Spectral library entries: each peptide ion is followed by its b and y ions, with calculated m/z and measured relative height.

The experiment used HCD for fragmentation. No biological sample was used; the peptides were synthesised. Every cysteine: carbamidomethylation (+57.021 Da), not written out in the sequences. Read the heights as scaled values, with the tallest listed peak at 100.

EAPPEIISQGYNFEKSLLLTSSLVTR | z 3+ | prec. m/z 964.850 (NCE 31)
175.119 8.7 "y1" / 201.087 19.8 "b2" / 276.167 8.9 "y2" / 298.140 5.4 "b3" / 375.235 9.5 "y3" / 395.193 1.8 "b4" /
488.319 6.5 "y4" / 575.351 16.3 "y5" / 659.409 16.4 "y12^2+" / 662.383 41.5 "y6" / 723.930 2.5 "y13^2+" / 750.403 8.3 "b7" /
763.431 79.7 "y7" / 797.464 4.7 "y14^2+" / 854.486 6.9 "y15^2+" / 876.515 100.0 "y8" / 936.017 3.4 "y16^2+" / 964.528 25.9 "y17^2+" /
965.494 40.9 "b9" / 989.599 75.9 "y9" / 1028.557 8.0 "y18^2+" / 1072.073 49.2 "y19^2+" / 1102.683 23.4 "y10" / 1128.615 42.4 "y20^2+" /
1185.157 17.3 "y21^2+" / 1189.715 50.4 "y11" / 1249.679 9.1 "y22^2+" / 1298.205 47.7 "y23^2+" / 1317.810 13.1 "y12" / 1346.731 11.4 "y24^2+" /
1446.853 6.6 "y13" / 1707.964 2.7 "y15"

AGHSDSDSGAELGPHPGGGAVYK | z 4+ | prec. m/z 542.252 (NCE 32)
129.066 9.0 "b2" / 147.113 24.9 "y1" / 234.596 1.1 "b5^2+" / 266.125 14.1 "b3" / 278.112 2.0 "b6^2+" / 310.176 35.5 "y2" /
335.625 6.5 "b7^2+" / 347.182 2.5 "y11^3+" / 353.157 8.6 "b4" / 374.703 13.7 "y8^2+" / 379.141 10.4 "b8^2+" / 384.877 1.3 "y12^3+" /
407.652 11.4 "b9^2+" / 409.245 5.7 "y3" / 443.170 5.5 "b10^2+" / 443.233 26.0 "y9^2+" / 468.184 12.0 "b5" / 480.282 1.0 "y4" /
491.759 18.7 "y10^2+" / 507.692 3.2 "b11^2+" / 520.270 98.7 "y11^2+" / 537.303 0.9 "y5" / 555.216 12.7 "b6" / 576.812 100.0 "y12^2+" /
594.325 2.8 "y6" / 641.333 53.0 "y13^2+" / 651.346 10.4 "y7" / 670.243 27.6 "b7" / 676.852 23.2 "y14^2+" / 705.362 23.7 "y15^2+" /
748.399 86.0 "y8" / 748.878 6.5 "y16^2+" / 757.275 8.4 "b8" / 806.392 0.4 "y17^2+" / 814.296 36.7 "b9" / 879.377 0.5 "b20^2+" /
885.333 17.4 "b10" / 982.510 3.8 "y10" / 1014.376 15.3 "b11" / 1039.532 5.9 "y11" / 1152.616 0.7 "y12"

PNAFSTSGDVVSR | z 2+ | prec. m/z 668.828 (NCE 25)
175.119 7.8 "y1" / 212.103 61.9 "b2" / 262.151 12.0 "y2" / 283.140 74.9 "b3" / 361.219 8.7 "y3" / 430.208 41.3 "b4" /
460.288 11.1 "y4" / 517.241 16.1 "b5" / 563.280 4.1 "y11^2+" / 618.288 10.6 "b6" / 620.302 7.7 "y12^2+" / 632.336 30.0 "y6" /
719.368 35.6 "y7" / 820.416 42.8 "y8" / 907.448 100.0 "y9" / 976.437 5.7 "b10" / 1054.516 44.1 "y10" / 1125.553 49.5 "y11" /
1239.596 17.3 "y12"

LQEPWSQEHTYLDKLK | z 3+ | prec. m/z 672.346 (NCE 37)
147.113 31.8 "y1" / 242.150 100.0 "b2" / 260.197 36.6 "y2" / 371.193 15.6 "b3" / 388.292 25.3 "y3" / 503.319 15.1 "y4" /
509.290 3.0 "y8^2+" / 616.403 8.2 "y5" / 681.357 16.7 "y11^2+" / 741.357 7.2 "b6" / 774.396 9.5 "y12^2+" / 779.466 16.6 "y6" /
822.923 16.7 "y13^2+" / 878.420 11.6 "b14^2+" / 880.514 19.7 "y7" / 1017.573 15.7 "y8" / 1146.615 10.2 "y9" / 1274.674 5.0 "y10" /
1361.706 16.1 "y11" / 1547.785 4.3 "y12"

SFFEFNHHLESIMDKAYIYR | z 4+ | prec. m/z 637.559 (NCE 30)
175.119 42.4 "y1" / 235.108 78.2 "b2" / 338.182 18.1 "y2" / 407.235 18.4 "y6^2+" / 451.266 31.5 "y3" / 464.748 7.5 "y7^2+" /
530.268 25.1 "y8^2+" / 546.948 10.1 "y13^3+" / 586.810 7.5 "y9^2+" / 592.635 7.1 "y14^3+" / 614.330 91.8 "y4" / 630.326 20.0 "y10^2+" /
679.672 17.9 "y16^3+" / 685.367 100.0 "y5" / 694.848 8.5 "y11^2+" / 722.686 21.5 "y17^3+" / 751.390 15.8 "y12^2+" / 771.709 43.5 "y18^3+" /
813.462 36.3 "y6" / 819.919 25.4 "y13^2+" / 888.448 16.2 "y14^2+" / 928.489 48.1 "y7" / 1019.004 13.1 "y16^2+" / 1059.529 26.8 "y8" /
1259.645 10.3 "y10"

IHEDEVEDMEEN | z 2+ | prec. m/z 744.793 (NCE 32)
133.061 69.6 "y1" / 251.150 24.4 "b2" / 262.103 14.6 "y2" / 362.169 2.0 "b6^2+" / 380.193 17.8 "b3" / 391.146 3.5 "y3" /
426.690 2.6 "b7^2+" / 484.204 12.4 "b8^2+" / 495.220 13.8 "b4" / 522.186 1.9 "y4" / 624.262 39.1 "b5" / 723.331 53.4 "b6" /
766.256 0.8 "y6" / 852.373 30.5 "b7" / 967.400 100.0 "b8" / 1098.441 40.6 "b9" / 1227.483 36.3 "b10" / 1356.526 14.2 "b11"

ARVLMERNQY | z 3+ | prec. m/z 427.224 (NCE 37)
104.051 31.6 "imm(M)" / 182.081 40.5 "y1" / 228.146 58.3 "b2" / 327.214 63.0 "b3" / 428.745 30.4 "b7^2+" / 440.298 100.0 "b4" /
485.766 37.3 "b8^2+" / 549.795 11.5 "b9^2+" / 571.338 20.9 "b5" / 580.284 6.9 "y4" / 700.381 13.8 "b6" / 709.326 14.0 "y5" /
840.367 4.9 "y6"

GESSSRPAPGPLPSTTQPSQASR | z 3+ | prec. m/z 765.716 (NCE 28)
175.119 3.6 "y1" / 187.071 5.8 "b2" / 262.151 3.3 "y2" / 274.103 3.4 "b3" / 323.169 9.8 "y6^2+" / 333.188 4.3 "y3" /
351.164 4.5 "b7^2+" / 387.199 5.8 "y7^2+" / 463.720 7.4 "b10^2+" / 488.246 3.1 "y9^2+" / 512.246 41.9 "b11^2+" / 548.279 3.9 "y5" /
568.788 40.1 "b12^2+" / 580.289 98.5 "y11^2+" / 604.269 7.5 "b6" / 617.315 8.3 "b13^2+" / 645.331 100.0 "y6" / 660.831 3.9 "b14^2+" /
685.357 3.6 "y13^2+" / 711.355 5.6 "b15^2+" / 761.878 4.4 "b16^2+" / 762.394 18.4 "y15^2+" / 772.358 32.9 "b8" / 773.390 27.0 "y7" /
825.908 10.4 "b17^2+" / 846.439 4.5 "y17^2+" / 874.434 24.1 "b18^2+" / 874.438 24.1 "y8" / 926.433 32.1 "b10" / 975.485 13.9 "y9" /
1055.038 8.8 "y21^2+" / 1062.517 14.3 "y10" / 1136.569 85.9 "b12" / 1159.570 85.9 "y11" / 1272.654 3.3 "y12" / 1320.654 2.9 "b14" /
1650.808 3.9 "b17"

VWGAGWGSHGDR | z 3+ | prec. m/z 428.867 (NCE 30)
175.119 36.5 "y1" / 242.617 7.0 "y4^2+" / 290.146 1.6 "y2" / 314.644 15.6 "y6^2+" / 347.167 22.5 "y3" / 407.683 17.6 "y7^2+" /
436.194 35.9 "y8^2+" / 471.712 18.1 "y9^2+" / 484.226 21.9 "y4" / 500.223 43.3 "y10^2+" / 571.258 20.4 "y5" / 593.263 7.1 "y11^2+" /
628.280 100.0 "y6" / 814.359 12.7 "y7" / 871.381 20.6 "y8" / 942.418 5.0 "y9" / 999.439 11.7 "y10"

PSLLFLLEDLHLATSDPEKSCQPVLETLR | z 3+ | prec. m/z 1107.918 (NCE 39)
175.119 34.0 "y1" / 185.092 59.7 "b2" / 288.203 5.8 "y2" / 298.176 100.0 "b3" / 389.251 20.9 "y3" / 411.260 36.1 "b4" /
518.293 11.5 "y4" / 558.329 17.0 "b5" / 631.377 14.2 "y5" / 665.861 3.9 "y11^2+" / 671.413 9.2 "b6" / 730.446 4.5 "y6" /
778.909 5.6 "y13^2+" / 784.497 3.9 "b7" / 827.499 56.4 "y7" / 930.462 4.2 "y16^2+" / 955.557 12.7 "y8" / 1091.052 5.8 "y19^2+" /
1115.588 16.9 "y9" / 1202.620 37.0 "y10" / 1278.709 4.8 "b11" / 1330.715 13.8 "y11" / 1382.713 4.1 "y24^2+" / 1556.810 64.0 "y13"

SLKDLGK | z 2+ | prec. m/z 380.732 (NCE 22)
147.113 10.6 "y1" / 201.123 22.4 "b2" / 204.134 9.4 "y2" / 280.674 14.6 "y5^2+" / 317.218 42.1 "y3" / 329.218 2.7 "b3" /
337.216 18.3 "y6^2+" / 432.245 24.3 "y4" / 444.245 38.0 "b4" / 557.329 5.7 "b5" / 560.340 100.0 "y5" / 614.351 10.1 "b6" /
673.424 4.5 "y6"